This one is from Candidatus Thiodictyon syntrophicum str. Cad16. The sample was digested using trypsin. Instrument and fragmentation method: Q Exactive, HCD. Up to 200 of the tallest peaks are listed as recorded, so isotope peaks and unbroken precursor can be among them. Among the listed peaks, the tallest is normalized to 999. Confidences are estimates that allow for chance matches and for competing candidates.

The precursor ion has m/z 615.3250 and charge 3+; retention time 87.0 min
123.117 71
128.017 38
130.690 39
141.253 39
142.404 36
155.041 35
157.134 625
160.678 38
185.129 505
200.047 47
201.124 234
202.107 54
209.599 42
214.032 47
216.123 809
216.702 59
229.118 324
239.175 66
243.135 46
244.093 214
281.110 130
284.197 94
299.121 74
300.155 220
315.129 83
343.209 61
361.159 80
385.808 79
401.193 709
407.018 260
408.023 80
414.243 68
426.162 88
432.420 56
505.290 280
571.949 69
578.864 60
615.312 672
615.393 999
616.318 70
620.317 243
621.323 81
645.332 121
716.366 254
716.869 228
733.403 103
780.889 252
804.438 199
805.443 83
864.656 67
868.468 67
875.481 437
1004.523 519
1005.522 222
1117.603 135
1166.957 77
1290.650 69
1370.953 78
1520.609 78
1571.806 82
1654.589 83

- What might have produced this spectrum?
  #1 ALVEAAGDIEAAIDAMRK - very high, 99%

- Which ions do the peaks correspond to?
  [(157.134, "a2"), (1004.523, "y9"), (185.129, "b2"), (875.481, "y8"), (229.118, "internal-VE"), (505.290, "y4"), (716.366, "y14^2"), (780.889, "y15^2"), (620.317, "y5"), (201.124, "internal-VE-CO"), (716.869, "y14^2 iso1"), (1005.522, "y9 iso1"), (300.155, "internal-VEA"), (244.093, "internal-AGD"), (804.438, "y7"), (1117.603, "y10"), (645.332, "y12^2"), (733.403, "y6"), (284.197, "b3"), (805.443, "y7 iso1"), (315.129, "internal-AAGD"), (621.323, "y5 iso1"), (243.135, "internal-IE")]

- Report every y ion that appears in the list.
  y4, y5, y6, y7, y8, y9, y10, y12, y14 and y15.

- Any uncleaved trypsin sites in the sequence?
  Missed cleavages: 1; C-terminal to R17.